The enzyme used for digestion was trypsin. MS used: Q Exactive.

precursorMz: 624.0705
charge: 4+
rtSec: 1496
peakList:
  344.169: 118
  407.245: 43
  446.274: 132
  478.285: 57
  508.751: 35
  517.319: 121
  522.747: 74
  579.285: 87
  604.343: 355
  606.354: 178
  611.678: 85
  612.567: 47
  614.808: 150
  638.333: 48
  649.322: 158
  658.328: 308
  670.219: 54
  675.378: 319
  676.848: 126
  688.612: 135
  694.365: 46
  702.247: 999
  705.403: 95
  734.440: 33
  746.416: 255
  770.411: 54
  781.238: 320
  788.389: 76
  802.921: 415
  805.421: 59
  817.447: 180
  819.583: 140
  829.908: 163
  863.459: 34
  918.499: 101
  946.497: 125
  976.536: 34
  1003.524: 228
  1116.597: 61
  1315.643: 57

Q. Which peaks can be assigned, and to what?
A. y4 446.27, y5 517.32, b9++ 522.75, b10++ 579.29, y6 604.34, b11++ 614.81, b12-H2O++ 649.32, b12++ 658.33, y7 675.38, y8 746.42, b14++ 788.39, y9 817.45, b15-H2O++ 829.91, y17++ 863.46, y10 918.50, b12 1315.64

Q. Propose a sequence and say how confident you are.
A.
1. MGHKEGQIYLASPYTAAASALTGR (0.99)

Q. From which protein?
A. 3-isopropylmalate dehydratase large subunit, chloroplastic (IIL1, Q94AR8), residues 477 to 500; the same sequence is also encoded elsewhere (other genes: 3).

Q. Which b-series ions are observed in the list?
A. b9, b10, b11, b12 and b14.

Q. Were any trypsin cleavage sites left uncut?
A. Missed cleavage count: 1; located after K4.